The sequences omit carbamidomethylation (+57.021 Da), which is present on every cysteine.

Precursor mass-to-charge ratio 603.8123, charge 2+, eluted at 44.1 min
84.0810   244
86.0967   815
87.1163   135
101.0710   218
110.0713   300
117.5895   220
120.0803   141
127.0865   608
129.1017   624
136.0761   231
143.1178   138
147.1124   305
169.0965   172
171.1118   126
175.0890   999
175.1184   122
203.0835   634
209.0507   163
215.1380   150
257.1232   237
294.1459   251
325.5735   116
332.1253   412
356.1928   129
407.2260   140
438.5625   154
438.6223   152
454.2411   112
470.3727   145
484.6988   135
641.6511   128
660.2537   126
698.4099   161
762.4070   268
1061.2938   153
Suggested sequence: AMEIGAQVIM(+15.99)K (confidence 99%)
Modified residues: oxidation on M10
Molecular formula: C51H91N13O16S2
Error: -3.9 ppm
Bonds covered: 6 of 10
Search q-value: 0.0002
Protein: Uridylate kinase (pyrH, A0A0K2GB29)
Location: 150-160
Precursor neutral mass: 1205.610 Da
Stretches of unproven order: A1-M2, G5-V8
Interpreted peaks:
147.1124: y1
294.1459: y2
407.2260: y3
762.4070: y7
203.0835: b2
332.1253: b3
129.1017: y1-H2O
698.4099: y7-CH4SO
175.0890: a2
143.1178: IG-CO internal
171.1118: IG internal
257.1232: GAQ internal
356.1928: GAQV internal
84.0810: immonium K-NH3
86.0967: immonium L/I
101.0710: immonium Q

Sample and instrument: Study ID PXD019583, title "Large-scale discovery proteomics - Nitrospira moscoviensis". In terms of species, the sample is from Nitrospira moscoviensis. The sample: run type: fraction series; strain: M-1; genome: NZ_CP011801.1; material: cells; medium: NOB mineral salts medium with nitrite; setting: membrane bioreactor, steady state; extract: soluble protein fraction, high pH reversed-phase fractionated; fraction: high pH fraction 5. Enzyme: trypsin. Note that the instrument was Q Exactive.